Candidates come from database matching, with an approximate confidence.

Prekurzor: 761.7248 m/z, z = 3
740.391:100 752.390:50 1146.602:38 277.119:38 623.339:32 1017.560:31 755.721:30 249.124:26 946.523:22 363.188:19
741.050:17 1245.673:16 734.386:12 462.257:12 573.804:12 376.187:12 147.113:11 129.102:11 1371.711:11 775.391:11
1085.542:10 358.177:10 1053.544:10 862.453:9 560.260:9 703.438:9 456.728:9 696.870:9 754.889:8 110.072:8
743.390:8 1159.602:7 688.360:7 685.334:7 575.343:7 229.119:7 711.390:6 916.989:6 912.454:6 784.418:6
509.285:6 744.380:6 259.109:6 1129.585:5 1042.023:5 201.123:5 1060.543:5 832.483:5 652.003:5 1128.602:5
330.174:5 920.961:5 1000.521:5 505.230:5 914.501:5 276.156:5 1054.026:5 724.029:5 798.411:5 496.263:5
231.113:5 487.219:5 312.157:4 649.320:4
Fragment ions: 560.26 y4, 688.36 y5 +K, 775.39 y6 +S, 912.45 y7 +H, 456.73 y7 2+, 685.33 y11 2+, 920.96 y15 2+, 652.00 y16 3+ +I, 1042.02 y17 2+ +E, 1085.54 y18 2+ +S, 724.03 y18 3+, 201.12 b2 +IS, 914.50 b8, 1371.71 b12, 754.89 b13 2+ +H, 798.41 b14 2+ +S, 862.45 b15 2+ +K, 496.26 y4-CH4SO, 711.39 y6-CH4SO, 1053.54 y18-CH4SO 2+, 312.16 b3-H2O, 740.39 parent-CH4SO 3+, 755.72 parent-H2O 3+, 110.07 imm(H)
Suggested sequence: ISEISLRDLTNEHSKHM(ox)TR (prob. 0.90)
Mods: oxidation on M17; Calculated mass: 2282.1437 Da; Precursor error: +3.9 ppm; Intensity explained: 36%; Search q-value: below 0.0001; Observed mass: 2282.153 Da
Likely also present: EFVEANEKIVSEK, charge 2, m/z 761.40; its peaks: 147.11 y1, 276.16 y2, 277.12 b2, 363.19 y3, 376.19 b3, 462.26 y4, 505.23 b4, 575.34 y5, 703.44 y6, 832.48 y7, 946.52 y8, 1017.56 y9, 1146.60 y10, 1159.60 b10, 1245.67 y11

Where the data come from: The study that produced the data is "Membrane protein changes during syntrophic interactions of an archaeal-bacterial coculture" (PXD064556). The study covers Nitratidesulfovibrio vulgaris str. Hildenborough and Methanococcus maripaludis S2. Proteolytic enzyme: trypsin. Spectra were acquired by HCD fragmentation; the instrument was Orbitrap Exploris 480.